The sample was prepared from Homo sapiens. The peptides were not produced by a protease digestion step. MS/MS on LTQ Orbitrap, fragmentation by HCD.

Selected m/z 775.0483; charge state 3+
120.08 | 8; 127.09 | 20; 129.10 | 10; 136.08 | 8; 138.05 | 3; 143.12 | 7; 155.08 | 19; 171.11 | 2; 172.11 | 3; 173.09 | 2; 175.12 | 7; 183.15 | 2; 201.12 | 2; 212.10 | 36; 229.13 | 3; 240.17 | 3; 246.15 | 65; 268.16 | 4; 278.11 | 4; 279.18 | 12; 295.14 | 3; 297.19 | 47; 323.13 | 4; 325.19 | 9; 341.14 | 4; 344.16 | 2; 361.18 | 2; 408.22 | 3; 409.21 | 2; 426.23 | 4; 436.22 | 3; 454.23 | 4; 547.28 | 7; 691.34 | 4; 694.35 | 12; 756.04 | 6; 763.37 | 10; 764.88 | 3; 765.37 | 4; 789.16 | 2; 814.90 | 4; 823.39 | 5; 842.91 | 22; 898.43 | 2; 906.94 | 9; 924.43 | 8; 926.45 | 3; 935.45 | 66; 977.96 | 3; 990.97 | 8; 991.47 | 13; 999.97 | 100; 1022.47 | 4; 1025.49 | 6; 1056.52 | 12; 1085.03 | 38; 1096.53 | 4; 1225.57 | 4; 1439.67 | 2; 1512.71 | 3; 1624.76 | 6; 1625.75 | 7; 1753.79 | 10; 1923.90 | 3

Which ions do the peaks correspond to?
[(120.08, "Imm-F"), (127.09, "a2"), (143.12, "internal-GI-CO"), (155.08, "b2"), (171.11, "internal-GI"), (173.09, "internal-AT"), (175.12, "y1"), (212.10, "b3"), (229.13, "y2-NH3"), (246.15, "y2"), (268.16, "internal-PGI"), (297.19, "a4"), (325.19, "b4"), (344.16, "y3-NH3"), (361.18, "y3"), (426.23, "a5"), (436.22, "b5-H2O"), (454.23, "b5"), (547.28, "y5"), (691.34, "y12^2"), (694.35, "y6"), (756.04, "y21^3"), (764.88, "y13^2"), (765.37, "y13^2 iso1"), (823.39, "y7"), (842.91, "y15^2"), (898.43, "y16-NH3^2"), (906.94, "y16^2"), (924.43, "y8"), (926.45, "y17-H2O^2"), (935.45, "y17^2"), (990.97, "y18-H2O^2"), (991.47, "y18-H2O^2 iso1"), (999.97, "y18^2"), (1025.49, "y9"), (1056.52, "y19^2"), (1085.03, "y20^2"), (1096.53, "y10"), (1225.57, "y11")]

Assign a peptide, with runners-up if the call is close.
GPGIEGQGVFREATTEFSVDAR - near certain, 99%